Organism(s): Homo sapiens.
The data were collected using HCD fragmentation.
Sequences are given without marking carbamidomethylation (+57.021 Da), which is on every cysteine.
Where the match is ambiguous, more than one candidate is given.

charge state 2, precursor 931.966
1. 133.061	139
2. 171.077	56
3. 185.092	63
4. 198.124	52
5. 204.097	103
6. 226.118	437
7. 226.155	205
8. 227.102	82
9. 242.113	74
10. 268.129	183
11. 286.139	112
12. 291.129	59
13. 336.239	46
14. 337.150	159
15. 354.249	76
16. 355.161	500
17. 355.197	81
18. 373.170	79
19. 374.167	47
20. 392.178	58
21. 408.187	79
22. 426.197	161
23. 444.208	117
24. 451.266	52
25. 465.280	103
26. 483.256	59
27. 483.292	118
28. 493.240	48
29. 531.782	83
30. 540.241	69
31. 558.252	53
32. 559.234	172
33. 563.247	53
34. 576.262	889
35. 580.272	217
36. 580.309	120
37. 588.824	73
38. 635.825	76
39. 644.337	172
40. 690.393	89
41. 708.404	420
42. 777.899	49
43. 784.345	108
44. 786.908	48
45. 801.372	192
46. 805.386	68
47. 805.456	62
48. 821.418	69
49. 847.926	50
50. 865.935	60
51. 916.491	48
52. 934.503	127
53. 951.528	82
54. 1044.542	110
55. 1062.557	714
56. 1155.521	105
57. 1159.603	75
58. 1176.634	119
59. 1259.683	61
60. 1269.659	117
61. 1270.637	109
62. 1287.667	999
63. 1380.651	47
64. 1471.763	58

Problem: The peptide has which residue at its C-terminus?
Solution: Asparagine (N)

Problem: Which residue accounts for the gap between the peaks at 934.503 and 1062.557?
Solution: The observed gap, 128.054, agrees with the residue mass of glutamine (Q), 128.059.

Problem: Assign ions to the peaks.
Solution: {"133.061": "y1 +N", "204.097": "y2 +A", "291.129": "y3 +S", "392.178": "y4 +T", "576.262": "y6 +PS", "801.372": "y8 +PQ", "1155.521": "y11 +PEQ", "226.155": "b2 +KP", "354.249": "b3 +K", "483.292": "b4 +E", "708.404": "b6 +PQ", "805.456": "b7 +P", "934.503": "b8 +E", "1062.557": "b9 +Q", "531.782": "b9 2+", "1159.603": "b10 +P", "580.309": "b10 2+", "1287.667": "b11 +Q", "644.337": "b11 2+", "1471.763": "b13 +PS", "786.908": "b14 2+ +T", "865.935": "b16 2+ +SA", "374.167": "y4-H2O", "558.252": "y6-H2O", "559.234": "y6-NH3", "784.345": "y8-NH3", "336.239": "b3-H2O", "465.280": "b4-H2O", "690.393": "b6-H2O", "916.491": "b8-H2O", "1044.542": "b9-H2O", "1269.659": "b11-H2O", "1270.637": "b11-NH3", "635.825": "b11-NH3 2+", "777.899": "b14-H2O 2+", "821.418": "b15-H2O 2+", "185.092": "PS internal", "198.124": "PQ-CO internal", "226.118": "PQ internal", "227.102": "EP internal", "268.129": "PST-H2O internal", "286.139": "PST internal", "337.150": "EPQ-H2O internal", "355.161": "EPQ internal", "355.197": "PKE internal", "373.170": "PSTS internal", "444.208": "PSTSA internal", "483.256": "KEPQ internal", "580.272": "PQPEQ internal"}

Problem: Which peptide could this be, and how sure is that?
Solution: KPKEPQPEQPQPSTSAN 99%

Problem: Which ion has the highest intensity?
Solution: m/z 1287.667 is labelled b11, which refers to the first 11 residues (KPKEPQPEQPQ), charge 1+.

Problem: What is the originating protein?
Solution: ATP-dependent RNA helicase DDX24 (DDX24, Q9GZR7), residues 843 to 859.

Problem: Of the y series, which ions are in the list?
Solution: y1, y2, y3, y4, y6, y8 and y11.